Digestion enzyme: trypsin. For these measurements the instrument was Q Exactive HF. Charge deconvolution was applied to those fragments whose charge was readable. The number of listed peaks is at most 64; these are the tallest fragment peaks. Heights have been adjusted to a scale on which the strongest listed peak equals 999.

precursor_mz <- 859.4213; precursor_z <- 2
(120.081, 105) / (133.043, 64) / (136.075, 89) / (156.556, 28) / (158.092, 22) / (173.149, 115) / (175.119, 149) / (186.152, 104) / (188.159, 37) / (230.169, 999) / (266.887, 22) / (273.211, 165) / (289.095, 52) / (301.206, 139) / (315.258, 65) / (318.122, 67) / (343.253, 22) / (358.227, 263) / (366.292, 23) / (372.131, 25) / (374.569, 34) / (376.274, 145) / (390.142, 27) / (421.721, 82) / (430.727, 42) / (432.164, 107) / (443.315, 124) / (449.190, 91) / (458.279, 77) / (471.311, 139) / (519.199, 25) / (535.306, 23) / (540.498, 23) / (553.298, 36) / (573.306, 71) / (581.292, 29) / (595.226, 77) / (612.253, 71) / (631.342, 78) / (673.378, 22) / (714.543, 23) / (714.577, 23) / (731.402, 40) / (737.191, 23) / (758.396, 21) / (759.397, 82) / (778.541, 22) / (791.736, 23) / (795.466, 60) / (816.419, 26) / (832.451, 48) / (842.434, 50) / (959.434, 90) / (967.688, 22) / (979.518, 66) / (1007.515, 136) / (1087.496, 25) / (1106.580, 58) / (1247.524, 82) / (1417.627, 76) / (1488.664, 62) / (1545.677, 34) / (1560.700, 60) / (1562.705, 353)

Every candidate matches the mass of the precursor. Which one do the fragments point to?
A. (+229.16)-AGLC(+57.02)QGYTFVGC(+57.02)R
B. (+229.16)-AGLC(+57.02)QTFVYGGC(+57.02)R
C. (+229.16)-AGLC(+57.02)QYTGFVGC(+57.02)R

Final answer: B, (+229.16)-AGLC(+57.02)QTFVYGGC(+57.02)R.

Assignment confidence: very strong, 99%
Labelled peaks: 120.08 imm(F), 133.04 imm(C(cam)), 136.08 imm(Y), 158.09 y1-NH3, 175.12 y1, 230.17 whole tag, 273.21 a1, 289.10 internal C(+57.02)Q, 301.21 b1, 318.12 y2-NH3, 358.23 b2, 372.13 internal C(+57.02)QT-H2O, 390.14 internal C(+57.02)QT, 432.16 y4-NH3, 443.32 a3, 449.19 y4, 471.31 b3, 595.23 y5-NH3, 612.25 y5, 631.34 b4, 731.40 a5, 759.40 b5, 842.43 b6-H2O, 959.43 y8, 979.52 a7, 1007.52 b7, 1087.50 y9, 1106.58 b8, 1247.52 y10, 1417.63 y12